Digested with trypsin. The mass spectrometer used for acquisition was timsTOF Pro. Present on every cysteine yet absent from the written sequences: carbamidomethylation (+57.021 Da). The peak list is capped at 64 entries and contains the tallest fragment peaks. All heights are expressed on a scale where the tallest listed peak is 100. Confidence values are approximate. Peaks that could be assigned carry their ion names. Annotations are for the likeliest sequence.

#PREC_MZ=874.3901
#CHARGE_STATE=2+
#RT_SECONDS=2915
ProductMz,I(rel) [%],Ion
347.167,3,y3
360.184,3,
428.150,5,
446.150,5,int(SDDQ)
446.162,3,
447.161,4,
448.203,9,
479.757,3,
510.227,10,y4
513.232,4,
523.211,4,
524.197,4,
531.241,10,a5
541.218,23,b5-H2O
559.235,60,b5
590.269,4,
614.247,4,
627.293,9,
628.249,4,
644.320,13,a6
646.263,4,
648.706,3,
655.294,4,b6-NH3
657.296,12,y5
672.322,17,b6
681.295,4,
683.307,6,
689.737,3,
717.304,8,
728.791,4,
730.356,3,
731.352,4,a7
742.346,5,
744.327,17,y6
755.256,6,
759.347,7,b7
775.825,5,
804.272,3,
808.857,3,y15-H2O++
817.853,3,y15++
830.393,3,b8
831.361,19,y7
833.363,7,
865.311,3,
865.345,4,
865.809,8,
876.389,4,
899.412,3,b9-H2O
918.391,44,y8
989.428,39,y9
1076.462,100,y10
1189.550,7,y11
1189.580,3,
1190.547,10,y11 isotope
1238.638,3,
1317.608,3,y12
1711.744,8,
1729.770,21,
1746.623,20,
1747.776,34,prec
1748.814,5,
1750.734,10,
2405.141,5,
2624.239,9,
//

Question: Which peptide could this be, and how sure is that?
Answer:
  ISDDQISASSSFYDGR [0.99]

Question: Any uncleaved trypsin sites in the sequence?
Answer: None were missed.